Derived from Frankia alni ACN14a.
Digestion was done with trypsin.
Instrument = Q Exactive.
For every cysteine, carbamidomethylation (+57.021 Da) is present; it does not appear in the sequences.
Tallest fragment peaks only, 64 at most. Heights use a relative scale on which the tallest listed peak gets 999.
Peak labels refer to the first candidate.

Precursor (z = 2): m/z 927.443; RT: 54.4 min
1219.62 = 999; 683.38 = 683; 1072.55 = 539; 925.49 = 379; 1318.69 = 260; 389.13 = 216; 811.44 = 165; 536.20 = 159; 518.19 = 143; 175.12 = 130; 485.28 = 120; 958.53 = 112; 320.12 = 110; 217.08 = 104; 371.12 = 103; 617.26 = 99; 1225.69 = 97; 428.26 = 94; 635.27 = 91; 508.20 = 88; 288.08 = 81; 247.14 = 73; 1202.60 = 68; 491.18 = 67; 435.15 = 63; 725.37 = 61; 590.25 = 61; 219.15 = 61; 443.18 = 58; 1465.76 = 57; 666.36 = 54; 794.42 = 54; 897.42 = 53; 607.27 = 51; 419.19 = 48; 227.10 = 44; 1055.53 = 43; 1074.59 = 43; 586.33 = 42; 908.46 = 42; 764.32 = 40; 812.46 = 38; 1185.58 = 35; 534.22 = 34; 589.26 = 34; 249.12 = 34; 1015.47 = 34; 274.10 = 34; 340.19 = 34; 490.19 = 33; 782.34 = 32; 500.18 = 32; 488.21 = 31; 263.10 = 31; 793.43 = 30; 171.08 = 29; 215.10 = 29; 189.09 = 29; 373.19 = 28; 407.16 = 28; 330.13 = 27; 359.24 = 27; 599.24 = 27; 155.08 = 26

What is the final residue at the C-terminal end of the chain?
That is arginine (R).

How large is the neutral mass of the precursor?
Mass (neutral) 1852.871 Da, computed as (m/z − 1.00728) × 2.

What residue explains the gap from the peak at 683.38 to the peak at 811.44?
The difference is 128.06, which corresponds to glutamine (Q), residue mass 128.06.

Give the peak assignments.
internal-GP (155.08) | y1 (175.12) | a2 (189.09) | b2 (217.08) | internal-FV-CO (219.15) | internal-FV (247.14) | internal-DF (263.10) | b3 (274.10) | internal-DGD (288.08) | internal-GDF (320.12) | b4-H2O (371.12) | b4 (389.13) | internal-GDFV (419.19) | y4 (428.26) | internal-DGDF (435.15) | y5 (485.28) | a5 (508.20) | b5-H2O (518.19) | b5 (536.20) | y6 (586.33) | a6 (607.27) | b6-H2O (617.26) | b6 (635.27) | y7-NH3 (666.36) | y7 (683.38) | b7-H2O (764.32) | b7 (782.34) | y8-H2O (793.43) | y8-NH3 (794.42) | y8 (811.44) | y9-NH3 (908.46) | y9 (925.49) | y10-NH3 (1055.53) | y10 (1072.55) | y11-NH3 (1202.60) | y11 (1219.62) | y12 (1318.69) | y13 (1465.76)

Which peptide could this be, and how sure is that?
1. TDGDFVFFNQPTGPGVR - 0.99